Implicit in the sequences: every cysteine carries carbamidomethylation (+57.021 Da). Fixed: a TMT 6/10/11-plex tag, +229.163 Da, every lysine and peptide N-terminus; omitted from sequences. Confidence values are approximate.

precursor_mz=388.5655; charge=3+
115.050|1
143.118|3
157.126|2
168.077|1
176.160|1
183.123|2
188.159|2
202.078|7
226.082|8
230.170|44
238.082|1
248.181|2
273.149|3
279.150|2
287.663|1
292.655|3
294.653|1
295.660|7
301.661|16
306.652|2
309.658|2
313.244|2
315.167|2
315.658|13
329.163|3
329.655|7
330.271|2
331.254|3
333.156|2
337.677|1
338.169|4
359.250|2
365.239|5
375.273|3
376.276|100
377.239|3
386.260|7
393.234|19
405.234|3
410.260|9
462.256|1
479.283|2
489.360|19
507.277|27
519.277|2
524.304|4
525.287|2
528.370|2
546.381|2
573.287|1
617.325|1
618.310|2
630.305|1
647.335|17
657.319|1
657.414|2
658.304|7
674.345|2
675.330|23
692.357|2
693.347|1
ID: MGAEGIK
P(correct): 80%
Marked peaks: 230.170 [intact tag], 359.250 [y1-NH3], 376.276 [y1], 489.360 [y2], 528.370 [y3-H2O], 546.381 [y3], 618.310 [b4], 647.335 [a5], 657.319 [b5-H2O], 657.414 [y4-H2O], 675.330 [b5]

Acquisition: Source organism: Chryseobacterium sp. P567. Recorded for this sample: strain: WX1; material: cells; time: 24 h; medium: doxycycline degradation medium. Protease: trypsin. Acquisition details: instrument Orbitrap Exploris 480, fragmentation HCD.